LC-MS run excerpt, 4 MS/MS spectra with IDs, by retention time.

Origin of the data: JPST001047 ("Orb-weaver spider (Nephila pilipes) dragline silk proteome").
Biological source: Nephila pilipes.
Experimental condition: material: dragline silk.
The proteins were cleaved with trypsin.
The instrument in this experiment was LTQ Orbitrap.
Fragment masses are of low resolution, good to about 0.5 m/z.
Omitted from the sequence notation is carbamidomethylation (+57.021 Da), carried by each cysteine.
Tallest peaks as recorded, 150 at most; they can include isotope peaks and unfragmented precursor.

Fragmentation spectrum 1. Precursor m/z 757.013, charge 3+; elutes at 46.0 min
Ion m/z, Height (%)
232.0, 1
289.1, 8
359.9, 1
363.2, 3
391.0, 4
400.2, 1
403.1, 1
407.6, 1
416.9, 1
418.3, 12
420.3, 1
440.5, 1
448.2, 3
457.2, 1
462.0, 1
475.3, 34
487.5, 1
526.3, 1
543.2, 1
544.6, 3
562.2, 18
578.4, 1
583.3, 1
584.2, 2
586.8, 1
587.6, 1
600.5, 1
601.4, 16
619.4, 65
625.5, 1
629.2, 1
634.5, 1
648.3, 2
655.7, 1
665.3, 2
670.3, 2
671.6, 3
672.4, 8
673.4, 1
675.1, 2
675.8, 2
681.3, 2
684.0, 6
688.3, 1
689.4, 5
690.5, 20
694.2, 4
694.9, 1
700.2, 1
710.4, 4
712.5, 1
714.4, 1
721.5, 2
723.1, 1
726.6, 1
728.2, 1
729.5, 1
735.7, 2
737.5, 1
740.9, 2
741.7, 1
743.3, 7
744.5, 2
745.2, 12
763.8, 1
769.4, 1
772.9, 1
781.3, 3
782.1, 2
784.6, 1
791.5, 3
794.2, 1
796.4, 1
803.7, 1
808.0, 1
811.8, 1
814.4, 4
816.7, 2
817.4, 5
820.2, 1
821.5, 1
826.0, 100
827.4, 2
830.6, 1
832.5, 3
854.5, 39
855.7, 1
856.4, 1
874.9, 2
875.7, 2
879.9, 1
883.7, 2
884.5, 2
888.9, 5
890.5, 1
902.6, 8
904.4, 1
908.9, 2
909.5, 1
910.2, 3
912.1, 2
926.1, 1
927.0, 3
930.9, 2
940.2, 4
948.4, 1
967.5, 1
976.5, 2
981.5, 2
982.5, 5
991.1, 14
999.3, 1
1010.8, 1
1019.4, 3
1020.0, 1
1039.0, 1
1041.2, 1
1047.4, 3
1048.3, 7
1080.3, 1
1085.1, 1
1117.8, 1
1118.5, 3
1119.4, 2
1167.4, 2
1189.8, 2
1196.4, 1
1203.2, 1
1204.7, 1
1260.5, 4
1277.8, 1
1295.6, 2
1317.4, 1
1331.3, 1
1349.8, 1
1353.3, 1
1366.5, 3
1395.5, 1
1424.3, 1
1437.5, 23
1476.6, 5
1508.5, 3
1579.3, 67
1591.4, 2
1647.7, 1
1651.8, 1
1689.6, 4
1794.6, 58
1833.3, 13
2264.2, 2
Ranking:
- GIGYGPGSGYGGGSGAAAAAAGSGEGGR (confidence 99%)
Molecular formula: C93H141N31O36 | Theoretical neutral mass: 2268.0155 Da | Intensity explained: 64% | Bonds covered: 15 of 27 | Source protein: Major ampullate spidroin 3B variant 1 (MaSp3B1, A0A8X6QY90) | Organism: Nephila pilipes | Order not shown by the fragments: G1-Y4, P6-S8, G9-A16
Interpreted peaks:
289.1: y3
363.2: a4
418.3: y4
448.2: b5
475.3: y5
562.2: y6
601.4: y7-H2O
619.4: y7
648.3: b16++
684.0: b17++
689.4: b8
690.5: y8
710.4: b18-H2O++
743.3: y9-H2O
744.5: y9-H2O 13C
781.3: b20-H2O++
814.4: y10-H2O
826.0: b21++
832.5: y10
854.5: b22++
888.9: b23-H2O++
902.6: y23-H2O++
940.2: y24++
991.1: b25++
1019.4: b26++
1048.3: b27++
1295.6: b16
1366.5: b17
1437.5: b18
1508.5: b19
1794.6: b23

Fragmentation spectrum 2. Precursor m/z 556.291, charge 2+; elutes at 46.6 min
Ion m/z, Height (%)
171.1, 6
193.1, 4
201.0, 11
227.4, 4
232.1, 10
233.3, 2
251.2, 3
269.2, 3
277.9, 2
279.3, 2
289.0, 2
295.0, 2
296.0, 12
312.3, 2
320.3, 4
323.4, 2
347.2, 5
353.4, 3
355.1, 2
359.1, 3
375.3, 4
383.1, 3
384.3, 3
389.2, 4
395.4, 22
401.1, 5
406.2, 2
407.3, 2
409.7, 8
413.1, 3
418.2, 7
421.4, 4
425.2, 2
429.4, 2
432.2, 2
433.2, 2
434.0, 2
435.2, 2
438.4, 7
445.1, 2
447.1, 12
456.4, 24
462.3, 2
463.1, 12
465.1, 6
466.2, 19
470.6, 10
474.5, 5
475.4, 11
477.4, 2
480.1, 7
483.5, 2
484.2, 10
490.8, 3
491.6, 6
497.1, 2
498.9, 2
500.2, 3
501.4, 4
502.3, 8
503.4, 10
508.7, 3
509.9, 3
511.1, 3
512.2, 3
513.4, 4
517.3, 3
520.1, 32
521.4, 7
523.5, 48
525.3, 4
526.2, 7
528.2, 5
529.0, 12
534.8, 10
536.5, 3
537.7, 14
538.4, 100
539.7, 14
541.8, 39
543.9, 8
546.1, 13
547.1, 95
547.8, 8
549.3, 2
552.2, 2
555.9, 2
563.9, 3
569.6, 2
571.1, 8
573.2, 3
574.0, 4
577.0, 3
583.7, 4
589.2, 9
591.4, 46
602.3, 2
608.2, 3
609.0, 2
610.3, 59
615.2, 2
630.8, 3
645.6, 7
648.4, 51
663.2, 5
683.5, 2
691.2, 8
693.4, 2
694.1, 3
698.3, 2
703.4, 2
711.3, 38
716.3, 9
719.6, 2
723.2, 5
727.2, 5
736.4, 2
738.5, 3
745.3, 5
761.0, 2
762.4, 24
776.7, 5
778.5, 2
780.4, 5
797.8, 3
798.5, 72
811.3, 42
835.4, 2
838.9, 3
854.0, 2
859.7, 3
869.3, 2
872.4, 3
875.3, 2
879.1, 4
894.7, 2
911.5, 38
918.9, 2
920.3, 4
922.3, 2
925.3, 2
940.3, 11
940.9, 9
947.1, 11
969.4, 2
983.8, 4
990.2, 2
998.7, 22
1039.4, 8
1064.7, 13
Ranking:
- ISISTSGGSFR (confidence 98%)
Molecular formula: C47H78N14O17 | Theoretical neutral mass: 1110.5669 Da | Intensity explained: 33% | Bonds covered: 7 of 10 | Source protein: Keratin, type II cytoskeletal 5 (KRT5, P13647) | Organism: Homo sapiens | Order not shown by the fragments: G8-R11
Interpreted peaks:
201.0: b2
456.4: y9++
466.2: y4
484.2: b5-H2O
502.3: b5
523.5: y5
547.1: precursor-H2O++
589.2: b6
610.3: y6
711.3: y7
780.4: y8-H2O
798.5: y8
911.5: y9
998.7: y10

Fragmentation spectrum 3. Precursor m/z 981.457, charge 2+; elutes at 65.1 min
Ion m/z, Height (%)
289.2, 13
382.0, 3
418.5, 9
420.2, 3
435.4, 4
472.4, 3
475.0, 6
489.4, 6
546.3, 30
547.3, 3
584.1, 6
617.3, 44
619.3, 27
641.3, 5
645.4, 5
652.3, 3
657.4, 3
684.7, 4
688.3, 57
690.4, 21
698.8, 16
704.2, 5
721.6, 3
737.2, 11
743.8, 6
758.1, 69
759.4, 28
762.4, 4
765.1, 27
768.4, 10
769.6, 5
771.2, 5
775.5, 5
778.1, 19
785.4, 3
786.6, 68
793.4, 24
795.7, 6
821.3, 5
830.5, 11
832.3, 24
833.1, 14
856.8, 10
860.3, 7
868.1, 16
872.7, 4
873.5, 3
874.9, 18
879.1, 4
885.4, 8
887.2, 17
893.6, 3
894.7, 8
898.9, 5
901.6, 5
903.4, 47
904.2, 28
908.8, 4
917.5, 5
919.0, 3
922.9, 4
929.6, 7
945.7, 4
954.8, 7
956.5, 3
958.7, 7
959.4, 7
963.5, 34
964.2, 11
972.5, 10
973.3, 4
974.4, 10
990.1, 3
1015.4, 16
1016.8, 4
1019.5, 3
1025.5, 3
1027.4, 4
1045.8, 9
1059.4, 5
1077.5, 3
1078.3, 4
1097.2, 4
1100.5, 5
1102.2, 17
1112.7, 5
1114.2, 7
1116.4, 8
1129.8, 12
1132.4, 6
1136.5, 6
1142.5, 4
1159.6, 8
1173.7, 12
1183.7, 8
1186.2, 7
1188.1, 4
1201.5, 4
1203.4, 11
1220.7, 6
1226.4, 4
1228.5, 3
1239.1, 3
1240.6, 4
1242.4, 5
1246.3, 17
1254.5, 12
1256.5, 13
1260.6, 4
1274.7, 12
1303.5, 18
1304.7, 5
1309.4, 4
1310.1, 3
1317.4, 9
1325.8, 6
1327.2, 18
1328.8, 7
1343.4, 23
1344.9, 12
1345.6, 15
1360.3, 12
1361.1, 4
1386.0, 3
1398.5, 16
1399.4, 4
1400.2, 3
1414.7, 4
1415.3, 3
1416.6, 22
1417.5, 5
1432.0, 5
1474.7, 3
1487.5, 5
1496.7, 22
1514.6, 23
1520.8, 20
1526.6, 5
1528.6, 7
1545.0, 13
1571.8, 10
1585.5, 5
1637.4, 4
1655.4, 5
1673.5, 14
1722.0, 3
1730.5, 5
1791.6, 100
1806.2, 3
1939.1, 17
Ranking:
- GVGYGPGGGSGAAAAAAAGSGEGGR (confidence 99%)
Molecular formula: C79H124N28O31 | Theoretical neutral mass: 1960.8987 Da | Intensity explained: 30% | Bonds covered: 16 of 24 | Source protein: Major ampullate spidroin 3B variant 1 (MaSp3B1, A0A8X6QY90) | Organism: Nephila pilipes | Order not shown by the fragments: G1-G3, P6-G7, G19-E22, G23-R25
Interpreted peaks:
289.2: y3
617.3: a8
619.3: y7
645.4: b8
688.3: y18++
690.4: y8
765.1: y20++
771.2: b10-H2O
793.4: y21++
832.3: y10
874.9: y22++
885.4: y11-H2O
903.4: y11
904.2: y11 13C
917.5: b12
956.5: y12-H2O
972.5: precursor-H2O++
974.4: y12
1027.4: y13-H2O
1059.4: b14
1116.4: y14
1173.7: y15
1201.5: b16
1242.4: y16-H2O
1254.5: b17-H2O
1260.6: y16
1317.4: y17
1343.4: b18
1414.7: y19-NH3
1526.6: b21-H2O
1528.6: y20
1673.5: b22

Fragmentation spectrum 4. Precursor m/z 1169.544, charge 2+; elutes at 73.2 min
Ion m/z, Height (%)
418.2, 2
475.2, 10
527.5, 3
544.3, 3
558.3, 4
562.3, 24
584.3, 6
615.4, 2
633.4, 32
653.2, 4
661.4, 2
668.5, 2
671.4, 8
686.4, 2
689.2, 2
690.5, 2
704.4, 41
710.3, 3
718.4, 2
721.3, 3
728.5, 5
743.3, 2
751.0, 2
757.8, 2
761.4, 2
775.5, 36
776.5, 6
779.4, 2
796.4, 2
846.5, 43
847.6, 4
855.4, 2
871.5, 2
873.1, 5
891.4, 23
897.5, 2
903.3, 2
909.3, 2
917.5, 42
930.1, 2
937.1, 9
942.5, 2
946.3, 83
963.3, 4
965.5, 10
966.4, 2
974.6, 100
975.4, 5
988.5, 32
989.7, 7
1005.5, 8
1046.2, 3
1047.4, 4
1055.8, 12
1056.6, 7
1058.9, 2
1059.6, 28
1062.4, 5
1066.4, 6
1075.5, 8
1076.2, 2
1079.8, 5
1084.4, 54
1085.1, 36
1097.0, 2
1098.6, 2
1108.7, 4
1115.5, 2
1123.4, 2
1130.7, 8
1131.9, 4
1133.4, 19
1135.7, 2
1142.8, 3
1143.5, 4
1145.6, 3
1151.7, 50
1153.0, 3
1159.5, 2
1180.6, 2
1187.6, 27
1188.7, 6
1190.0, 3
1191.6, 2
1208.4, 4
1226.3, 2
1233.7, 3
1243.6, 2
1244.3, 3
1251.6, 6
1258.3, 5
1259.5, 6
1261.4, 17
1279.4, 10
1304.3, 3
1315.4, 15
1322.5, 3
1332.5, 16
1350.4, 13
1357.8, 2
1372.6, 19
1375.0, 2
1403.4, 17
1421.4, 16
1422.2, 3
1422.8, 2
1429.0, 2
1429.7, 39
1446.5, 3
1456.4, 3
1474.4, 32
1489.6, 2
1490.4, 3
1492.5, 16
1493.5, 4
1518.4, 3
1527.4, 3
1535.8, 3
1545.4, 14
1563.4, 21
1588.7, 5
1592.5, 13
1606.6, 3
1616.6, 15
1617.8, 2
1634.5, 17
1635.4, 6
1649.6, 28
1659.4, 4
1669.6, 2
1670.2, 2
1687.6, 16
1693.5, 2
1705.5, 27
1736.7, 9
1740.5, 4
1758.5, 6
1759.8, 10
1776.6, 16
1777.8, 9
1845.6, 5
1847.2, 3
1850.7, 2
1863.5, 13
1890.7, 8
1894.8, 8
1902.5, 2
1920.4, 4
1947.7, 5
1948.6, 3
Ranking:
- GIGYGPGSGYGGGAGAAAAAAAASGEGGR (confidence 99%)
Molecular formula: C97H148N32O36 | Theoretical neutral mass: 2337.0734 Da | Intensity explained: 68% | Bonds covered: 21 of 28 | Source protein: Major ampullate spidroin 3B variant 1 (MaSp3B1, A0A8X6QY90) | Organism: Nephila pilipes | Order not shown by the fragments: G1-I2, G3-Y4, P6-G7, G13-A14, E26-R29
Interpreted peaks:
418.2: y4
475.2: y5
544.3: y6-H2O
562.3: y6
584.3: b7-H2O
615.4: y7-H2O
633.4: y7
661.4: a8
671.4: b8-H2O
704.4: y8
728.5: b9-H2O
775.5: y9
776.5: y9 13C
846.5: y10
847.6: y10 13C
891.4: b10-H2O
909.3: b10
917.5: y11
937.1: y24-H2O++
946.3: y24++
965.5: y25-H2O++
974.6: y25++
988.5: y12
989.7: y12 13C
1005.5: b12-H2O
1059.6: y13
1062.4: b13-H2O
1084.4: y27++
1130.7: y14
1131.9: y14 13C
1133.4: b14-H2O
1151.7: b14
1180.6: a15
1187.6: y15
1188.7: y15 13C
1251.6: a16
1261.4: b16-H2O
1279.4: b16
1315.4: y17
1332.5: b17-H2O
1350.4: b17
1372.6: y18
1403.4: b18-H2O
1429.7: y19
1492.5: b19
1493.5: b19 13C
1535.8: a20
1592.5: y20
1616.6: b21-H2O
1617.8: b21-H2O 13C
1649.6: y21
1687.6: b22-H2O
1736.7: y22
1890.7: y24